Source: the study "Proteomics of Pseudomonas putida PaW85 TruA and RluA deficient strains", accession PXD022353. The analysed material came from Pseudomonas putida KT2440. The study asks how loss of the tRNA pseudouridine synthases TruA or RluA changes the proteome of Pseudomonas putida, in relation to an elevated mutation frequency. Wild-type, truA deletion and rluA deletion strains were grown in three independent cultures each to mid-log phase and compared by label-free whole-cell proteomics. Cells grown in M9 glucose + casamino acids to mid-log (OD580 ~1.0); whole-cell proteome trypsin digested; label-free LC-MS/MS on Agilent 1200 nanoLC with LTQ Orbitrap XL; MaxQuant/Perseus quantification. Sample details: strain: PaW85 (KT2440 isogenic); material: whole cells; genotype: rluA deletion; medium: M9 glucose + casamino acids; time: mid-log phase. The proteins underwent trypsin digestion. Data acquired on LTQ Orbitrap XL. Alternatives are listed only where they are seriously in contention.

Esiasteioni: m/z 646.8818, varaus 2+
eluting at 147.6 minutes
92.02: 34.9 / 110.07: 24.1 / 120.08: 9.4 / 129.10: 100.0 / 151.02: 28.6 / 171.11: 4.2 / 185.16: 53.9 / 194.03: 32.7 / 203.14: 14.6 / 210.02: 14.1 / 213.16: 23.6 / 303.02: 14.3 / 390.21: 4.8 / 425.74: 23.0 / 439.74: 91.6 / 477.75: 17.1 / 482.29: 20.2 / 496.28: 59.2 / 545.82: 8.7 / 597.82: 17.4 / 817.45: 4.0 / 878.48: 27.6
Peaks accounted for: 439.74 = b8(2+); 496.28 = b9(2+); 185.16 = a2; 878.48 = b8; 110.07 = Imm-H; 213.16 = b2; 203.14 = y2; 545.82 = b10(2+); 171.11 = int. VA
Suggested sequence: VLKLDDGHLVAI
Probability correct: 0.90
Formula: C59H101N15O17 | Monoisotopic mass: 1291.7500 Da | Error: -0.7 ppm | Share of listed intensity explained: 49% | Measured neutral mass: 1291.749 Da